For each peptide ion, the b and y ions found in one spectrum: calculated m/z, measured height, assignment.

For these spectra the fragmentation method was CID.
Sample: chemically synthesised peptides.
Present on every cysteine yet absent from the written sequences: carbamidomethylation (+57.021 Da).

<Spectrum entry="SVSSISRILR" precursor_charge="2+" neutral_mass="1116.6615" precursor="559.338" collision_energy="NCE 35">
<peak_mz>175.119 187.108 274.140 288.203 322.714 359.198 361.172 379.256 401.287 422.772 466.288 474.256 515.822 644.420 717.389 757.504 830.473 844.536 931.568 943.557</peak_mz>
<intensity>0.420 0.235 0.074 0.123 0.037 0.025 0.025 0.062 0.235 0.161 0.420 0.025 0.111 0.148 0.235 0.099 0.210 0.062 0.123 1.000</intensity>
<ann>"y(1)" "b(2)" "b(3)" "y(2)" "y(5)²⁺" "b(7)²⁺" "b(4)" "y(6)²⁺" "y(3)" "y(7)²⁺" "y(8)²⁺" "b(5)" "y(9)²⁺" "y(5)" "b(7)" "y(6)" "b(8)" "y(7)" "y(8)" "b(9)"</ann>
</Spectrum>

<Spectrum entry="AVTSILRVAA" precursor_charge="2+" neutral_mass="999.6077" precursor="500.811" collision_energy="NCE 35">
<peak_mz>161.092 171.113 260.160 272.160 371.235 416.262 420.769 456.287 465.293 472.277 529.346 585.361 642.430 729.462 741.462 830.509 840.530 911.567</peak_mz>
<intensity>0.030 0.040 0.030 0.020 0.060 0.220 0.210 1.000 0.020 0.180 0.400 0.050 0.050 0.050 0.120 0.120 0.220 0.020</intensity>
<ann>"y(2)" "b(2)" "y(3)" "b(3)" "b(7)²⁺" "y(4)" "b(8)²⁺" "b(9)²⁺" "y(9)²⁺" "b(5)" "y(5)" "b(6)" "y(6)" "y(7)" "b(7)" "y(8)" "b(8)" "b(9)"</ann>
</Spectrum>

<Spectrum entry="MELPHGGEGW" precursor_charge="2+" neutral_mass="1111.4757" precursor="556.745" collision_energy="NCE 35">
<peak_mz>205.097 261.090 262.119 374.174 426.704 448.183 454.700 471.227 491.225 505.204 608.286 642.263 665.308 722.329 739.316 851.372 852.400 908.393 981.442</peak_mz>
<intensity>0.080 0.690 0.190 0.300 0.260 0.020 0.030 0.020 0.040 0.100 0.130 0.110 0.030 0.050 0.930 0.190 1.000 0.220 0.200</intensity>
<ann>"y(1)" "b(2)" "y(2)" "b(3)" "y(8)²⁺" "y(4)" "b(9)²⁺" "b(4)" "y(9)²⁺" "y(5)" "b(5)" "y(6)" "b(6)" "b(7)" "y(7)" "b(8)" "y(8)" "b(9)" "y(9)"</ann>
</Spectrum>

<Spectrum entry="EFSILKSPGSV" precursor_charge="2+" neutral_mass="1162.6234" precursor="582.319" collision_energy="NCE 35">
<peak_mz>205.118 277.118 359.193 359.710 364.150 400.747 444.263 446.225 477.234 517.798 523.779 574.320 590.318 687.404 718.413 800.488 805.445 887.520 959.520 1046.552</peak_mz>
<intensity>0.020 0.070 0.150 0.030 0.040 0.020 0.020 0.130 0.080 0.010 0.060 0.520 0.050 1.000 0.030 0.110 0.100 0.260 0.020 0.020</intensity>
<ann>"y(2)" "b(2)" "y(4)" "b(6)²⁺" "b(3)" "y(8)²⁺" "y(9)²⁺" "y(5)" "b(4)" "y(10)²⁺" "b(10)²⁺" "y(6)" "b(5)" "y(7)" "b(6)" "y(8)" "b(7)" "y(9)" "b(9)" "b(10)"</ann>
</Spectrum>

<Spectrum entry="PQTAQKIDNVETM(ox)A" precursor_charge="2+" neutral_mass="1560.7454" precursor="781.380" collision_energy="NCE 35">
<peak_mz>226.119 237.090 327.166 338.138 398.203 467.181 526.262 548.293 566.249 612.815 654.357 663.338 668.824 680.292 732.854 736.856 767.441 795.319 882.468 908.403 996.511 1036.498 1095.579 1164.557 1224.622 1235.594 1325.670 1336.641</peak_mz>
<intensity>0.036 0.089 0.071 0.339 0.036 0.107 0.179 0.054 0.107 0.071 0.447 0.179 0.018 0.303 0.089 0.589 0.303 0.054 0.518 0.143 0.250 0.161 1.000 0.125 0.821 0.089 0.268 0.303</intensity>
<ann>"b(2)" "y(2)" "b(3)" "y(3)" "b(4)" "y(4)" "b(5)" "b(10)²⁺" "y(5)" "b(11)²⁺" "b(6)" "b(12)²⁺" "y(12)²⁺" "y(6)" "y(13)²⁺" "b(13)²⁺" "b(7)" "y(7)" "b(8)" "y(8)" "b(9)" "y(9)" "b(10)" "y(10)" "b(11)" "y(11)" "b(12)" "y(12)"</ann>
</Spectrum>

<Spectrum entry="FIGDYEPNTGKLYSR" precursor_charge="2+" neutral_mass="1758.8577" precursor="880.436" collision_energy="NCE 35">
<peak_mz>425.214 433.208 518.283 538.298 582.804 596.271 664.336 666.393 721.849 723.415 725.314 750.360 806.902 824.462 938.505 1035.558 1037.457 1164.601 1222.574 1327.664 1335.658 1442.691 1498.721 1499.713</peak_mz>
<intensity>0.050 0.040 0.180 0.090 0.010 0.020 0.250 0.030 0.060 0.090 0.100 0.240 0.050 0.060 0.030 1.000 0.090 0.200 0.020 0.100 0.030 0.010 0.020 0.110</intensity>
<ann>"y(3)" "b(4)" "y(9)²⁺" "y(4)" "y(10)²⁺" "b(5)" "y(11)²⁺" "y(5)" "y(12)²⁺" "y(6)" "b(6)" "y(13)²⁺" "y(14)²⁺" "y(7)" "y(8)" "y(9)" "b(9)" "y(10)" "b(11)" "y(11)" "b(12)" "y(12)" "b(13)" "y(13)"</ann>
</Spectrum>

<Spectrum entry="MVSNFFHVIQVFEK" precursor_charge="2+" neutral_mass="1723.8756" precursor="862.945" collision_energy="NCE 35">
<peak_mz>276.155 318.148 423.224 432.191 500.285 522.292 538.273 573.819 579.260 602.303 647.353 650.351 651.837 704.375 725.371 726.328 747.891 763.435 789.892 797.425 962.455 999.562 1075.539 1146.631 1203.598 1293.699 1302.666 1407.742 1449.735 1494.774 1578.777</peak_mz>
<intensity>0.050 0.020 0.440 0.040 0.040 0.280 0.020 0.050 0.150 0.100 0.100 0.360 0.160 0.310 0.060 0.080 0.720 0.690 0.060 0.220 0.500 1.000 0.430 0.810 0.300 0.180 0.530 0.050 0.240 0.140 0.210</intensity>
<ann>"y(2)" "b(3)" "y(3)" "b(4)" "y(8)²⁺" "y(4)" "b(9)²⁺" "y(9)²⁺" "b(5)" "b(10)²⁺" "y(10)²⁺" "y(5)" "b(11)²⁺" "y(11)²⁺" "b(12)²⁺" "b(6)" "y(12)²⁺" "y(6)" "b(13)²⁺" "y(13)²⁺" "b(8)" "y(8)" "b(9)" "y(9)" "b(10)" "y(10)" "b(11)" "y(11)" "b(12)" "y(12)" "b(13)"</ann>
</Spectrum>

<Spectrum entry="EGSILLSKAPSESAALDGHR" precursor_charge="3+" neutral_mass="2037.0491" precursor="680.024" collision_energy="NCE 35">
<peak_mz>242.617 274.103 299.159 312.178 334.677 369.199 370.196 387.187 413.712 414.745 450.263 478.233 484.226 498.790 500.271 521.749 542.306 570.276 597.310 605.794 606.827 613.356 650.343 668.347 669.842 685.862 700.388 713.358 721.380 739.385 769.900 777.922 826.417 828.483 835.436 863.947 882.984 899.520 926.500 932.476 955.010 955.459 1042.491 1083.604 1139.544 1210.581 1212.647 1441.753</peak_mz>
<intensity>0.020 0.060 0.010 0.030 0.050 0.470 0.120 0.030 0.090 0.020 0.020 0.050 0.380 0.020 0.100 0.030 0.020 0.320 0.440 0.240 0.160 0.140 0.110 0.950 0.290 0.020 0.050 0.550 0.130 0.160 1.000 0.050 0.910 0.070 0.040 0.050 0.110 0.170 0.090 0.110 0.100 0.100 0.030 0.030 0.140 0.040 0.040 0.010</intensity>
<ann>"y(4)²⁺" "b(3)" "y(5)²⁺" "y(2)" "y(6)²⁺" "y(3)" "y(7)²⁺" "b(4)" "y(8)²⁺" "b(8)²⁺" "b(9)²⁺" "y(9)²⁺" "y(4)" "b(10)²⁺" "b(5)" "y(10)²⁺" "b(11)²⁺" "y(11)²⁺" "y(5)" "y(12)²⁺" "b(12)²⁺" "b(6)" "b(13)²⁺" "y(6)" "y(13)²⁺" "b(14)²⁺" "b(7)" "y(14)²⁺" "b(15)²⁺" "y(7)" "y(15)²⁺" "b(16)²⁺" "y(8)" "b(8)" "b(17)²⁺" "b(18)²⁺" "y(17)²⁺" "b(9)" "y(18)²⁺" "b(19)²⁺" "y(19)²⁺" "y(9)" "y(10)" "b(11)" "y(11)" "y(12)" "b(12)" "b(15)"</ann>
</Spectrum>

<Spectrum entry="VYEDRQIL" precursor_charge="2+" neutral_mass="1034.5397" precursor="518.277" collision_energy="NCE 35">
<peak_mz>245.186 263.139 373.245 387.211 392.182 396.188 452.730 468.743 507.209 529.346 644.373 663.310 773.415 791.368 904.452 936.479</peak_mz>
<intensity>0.234 0.286 0.013 0.091 0.052 0.130 1.000 0.104 0.156 0.039 0.169 0.039 0.818 0.403 0.286 0.052</intensity>
<ann>"y(2)" "b(2)" "y(3)" "y(6)²⁺" "b(3)" "b(6)²⁺" "b(7)²⁺" "y(7)²⁺" "b(4)" "y(4)" "y(5)" "b(5)" "y(6)" "b(6)" "b(7)" "y(7)"</ann>
</Spectrum>

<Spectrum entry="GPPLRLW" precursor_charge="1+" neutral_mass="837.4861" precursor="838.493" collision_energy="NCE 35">
<peak_mz>252.134 365.218 474.282 521.319 587.366 634.404 684.419 781.472</peak_mz>
<intensity>0.040 0.120 0.070 1.000 0.040 0.670 0.160 0.150</intensity>
<ann>"b(3)" "b(4)" "y(3)" "b(5)" "y(4)" "b(6)" "y(5)" "y(6)"</ann>
</Spectrum>